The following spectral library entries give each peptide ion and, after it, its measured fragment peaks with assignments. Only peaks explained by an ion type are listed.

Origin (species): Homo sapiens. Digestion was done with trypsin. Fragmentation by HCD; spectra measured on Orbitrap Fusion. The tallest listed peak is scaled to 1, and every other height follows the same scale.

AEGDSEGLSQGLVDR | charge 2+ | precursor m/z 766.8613
- 173.092 / 0.080 a2
- 175.119 / 0.111 y1
- 201.087 / 0.139 b2
- 258.108 / 0.048 b3
- 290.146 / 0.298 y2
- 373.136 / 0.211 b4
- 389.131 / 0.031 internal EGDS
- 389.215 / 0.303 y3
- 460.167 / 0.099 b5
- 502.299 / 0.067 y4
- 559.320 / 0.415 y5
- 571.201 / 0.119 b6-H2O
- 580.800 / 0.036 y11^2
- 589.211 / 0.295 b6
- 646.230 / 0.103 b7
- 666.824 / 0.400 y13^2
- 687.380 / 0.256 y6
- 731.341 / 0.099 y14^2
- 741.305 / 0.125 b8-H2O
- 757.859 / 0.602 p-H2O^2
- 759.314 / 0.492 b8
- 774.410 / 1.000 y7
- 828.336 / 0.035 b9-H2O
- 846.347 / 0.118 b9
- 887.495 / 0.155 y8
- 944.518 / 0.667 y9
- 956.395 / 0.075 b10-H2O
- 974.406 / 0.146 b10
- 1031.430 / 0.038 b11
- 1073.560 / 0.209 y10
- 1126.497 / 0.037 b12-H2O
- 1144.512 / 0.184 b12
- 1160.591 / 0.258 y11
- 1225.575 / 0.033 b13-H2O
- 1243.580 / 0.137 b13
- 1275.619 / 0.031 y12
- 1332.639 / 0.102 y13
- 1358.610 / 0.056 b14
Confidence in the match: 99%

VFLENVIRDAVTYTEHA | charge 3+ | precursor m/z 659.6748
- 110.071 / 0.228 Imm-H
- 120.081 / 0.487 Imm-F
- 136.076 / 0.044 Imm-Y
- 209.104 / 0.050 y2-H2O
- 215.140 / 0.037 internal LE-CO
- 219.150 / 0.870 a2
- 227.114 / 0.481 y2
- 233.165 / 0.083 internal FL-CO
- 243.135 / 0.043 internal LE
- 247.145 / 0.542 b2
- 261.161 / 0.041 internal FL
- 267.110 / 0.031 internal EH
- 338.147 / 0.033 y3-H2O
- 356.158 / 0.078 y3
- 360.229 / 0.063 b3
- 368.158 / 0.028 internal TEH
- 457.206 / 0.134 y4
- 543.802 / 0.081 b9^2
- 581.780 / 0.040 y10^2
- 620.269 / 0.112 y5
- 638.322 / 0.092 y11^2
- 687.856 / 0.048 y12^2
- 721.317 / 0.231 y6
- 735.872 / 0.023 y13-H2O^2
- 744.878 / 0.223 y13^2
- 800.396 / 0.055 y14-H2O^2
- 800.895 / 0.062 y14-H2O^2 13C
- 809.399 / 0.417 y14^2
- 820.386 / 0.066 y7
- 856.937 / 0.084 y15-H2O^2
- 865.941 / 1.000 y15^2
- 891.424 / 0.026 y8
- 930.474 / 0.025 y16-H2O^2
- 930.970 / 0.038 y16-NH3^2
- 939.476 / 0.323 y16^2
- 1006.449 / 0.029 y9
- 1157.635 / 0.083 b10
Confidence in the match: 99%